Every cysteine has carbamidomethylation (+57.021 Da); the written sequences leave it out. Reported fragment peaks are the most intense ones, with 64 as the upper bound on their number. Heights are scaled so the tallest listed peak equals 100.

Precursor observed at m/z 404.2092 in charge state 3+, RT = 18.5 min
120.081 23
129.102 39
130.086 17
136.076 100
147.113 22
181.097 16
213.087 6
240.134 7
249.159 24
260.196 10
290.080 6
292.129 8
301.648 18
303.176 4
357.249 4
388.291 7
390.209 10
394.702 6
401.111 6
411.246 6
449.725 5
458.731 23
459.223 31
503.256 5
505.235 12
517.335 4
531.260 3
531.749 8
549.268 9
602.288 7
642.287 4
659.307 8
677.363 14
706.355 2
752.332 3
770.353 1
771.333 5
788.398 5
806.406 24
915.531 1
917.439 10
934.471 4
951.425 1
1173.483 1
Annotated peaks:
y1+: 147.113
y2+: 260.196
y3+: 388.291
y4+: 517.335
y5+: 677.363
y6+: 806.406
y7+: 934.471
y8++: 549.268
b7+: 951.425
y1-H2O+: 129.102
y1-NH3+: 130.086
y6-H2O+: 788.398
y6-H2O++: 394.702
y7-NH3+: 917.439
y7-H2O++: 458.731
y7-NH3++: 459.223
a2+: 249.159
int(EC): 290.080
int(YQ): 292.129
int(CEKL): 531.260
imm(Y): 136.076
Proposed peptide: LYQECEKLK
Chance of being right: 99%
Elemental formula: C53H87N13O17S; Calculated monoisotopic mass: 1209.6064 Da; Error: -0.5 ppm; Observed mass: 1209.606 Da; Stretches of unproven order: none

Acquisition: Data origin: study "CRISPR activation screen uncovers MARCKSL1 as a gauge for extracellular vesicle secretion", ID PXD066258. Sample species: Homo sapiens. Proteolysis was carried out with trypsin. Ion dissociation was performed by HCD.